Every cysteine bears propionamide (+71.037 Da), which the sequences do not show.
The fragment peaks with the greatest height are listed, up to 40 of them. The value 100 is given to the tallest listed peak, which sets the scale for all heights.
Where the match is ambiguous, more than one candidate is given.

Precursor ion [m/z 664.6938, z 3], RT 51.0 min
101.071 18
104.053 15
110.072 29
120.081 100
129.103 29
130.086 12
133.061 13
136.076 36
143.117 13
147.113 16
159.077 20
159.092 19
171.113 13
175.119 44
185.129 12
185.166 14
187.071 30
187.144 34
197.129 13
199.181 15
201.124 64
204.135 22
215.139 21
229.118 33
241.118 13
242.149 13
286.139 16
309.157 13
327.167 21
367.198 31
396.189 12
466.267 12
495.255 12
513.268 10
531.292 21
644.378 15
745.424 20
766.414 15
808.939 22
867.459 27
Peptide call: DLFPPHIADQLTLLQDR
Estimated confidence: probable
Theoretical neutral mass: 1991.0476 Da | Precursor error: +6.0 ppm | Share of listed intensity explained: 40% | Bond coverage: 6 of 16 | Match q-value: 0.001 | Measured neutral mass: 1991.060 Da | Order taken from the database: D1-L2, P4-L11, L14-D16
Explained peaks: {"y1": 175.119, "y4": 531.292, "y5": 644.378, "y6": 745.424, "y14++": 808.939, "b2": 229.118, "a2": 201.124, "imm. Q": 101.071, "imm. H": 110.072, "imm. F": 120.081}

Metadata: Proteolysis was carried out with trypsin. Instrument: Q Exactive.